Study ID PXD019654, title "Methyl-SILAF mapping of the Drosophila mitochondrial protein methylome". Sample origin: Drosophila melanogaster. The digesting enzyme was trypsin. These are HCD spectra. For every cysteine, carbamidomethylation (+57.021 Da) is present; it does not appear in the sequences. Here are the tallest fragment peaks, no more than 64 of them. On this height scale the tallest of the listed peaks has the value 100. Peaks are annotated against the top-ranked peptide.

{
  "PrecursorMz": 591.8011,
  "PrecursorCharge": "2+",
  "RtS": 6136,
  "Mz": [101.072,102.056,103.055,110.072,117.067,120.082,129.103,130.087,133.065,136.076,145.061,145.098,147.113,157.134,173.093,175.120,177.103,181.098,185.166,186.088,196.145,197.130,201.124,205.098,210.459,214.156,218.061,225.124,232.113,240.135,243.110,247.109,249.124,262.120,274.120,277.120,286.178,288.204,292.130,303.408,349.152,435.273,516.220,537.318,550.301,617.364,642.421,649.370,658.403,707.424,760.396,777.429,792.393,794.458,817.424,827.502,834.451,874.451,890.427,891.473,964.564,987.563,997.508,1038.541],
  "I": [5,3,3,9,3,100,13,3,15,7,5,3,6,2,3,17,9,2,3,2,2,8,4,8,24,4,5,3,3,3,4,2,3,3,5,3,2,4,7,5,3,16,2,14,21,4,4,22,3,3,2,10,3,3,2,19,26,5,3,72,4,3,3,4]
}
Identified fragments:
- 175.120: y1
- 288.204: y2
- 435.273: y3
- 550.301: y4
- 649.370: y5
- 777.429: y6
- 834.451: y7
- 891.473: y8
- 1038.541: y9
- 145.061: b2
- 292.130: b3
- 349.152: b4
- 760.396: y6-NH3
- 817.424: y7-NH3
- 874.451: y8-NH3
- 274.120: b3-H2O
- 516.220: b6-H2O
- 117.067: a2
- 177.103: internal GF-CO
- 186.088: internal GQ
- 205.098: internal GF
- 243.110: internal GGQ
- 262.120: internal GFG
- 101.072: imm(Q)
- 120.082: imm(F)
Top candidate: SGFGGQVDFIR [99%]
Modifications: none
Calculated monoisotopic mass: 1181.5829 Da
Precursor error: +4.0 ppm
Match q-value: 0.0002
Source protein: GM14349p (anon-WO0153538.36, Q9VAC1)
Protein's organism: Drosophila melanogaster
Neutral mass: 1181.588 Da
Specificity: one end was not made by the enzyme
Residues the ladder does not order: S1-G2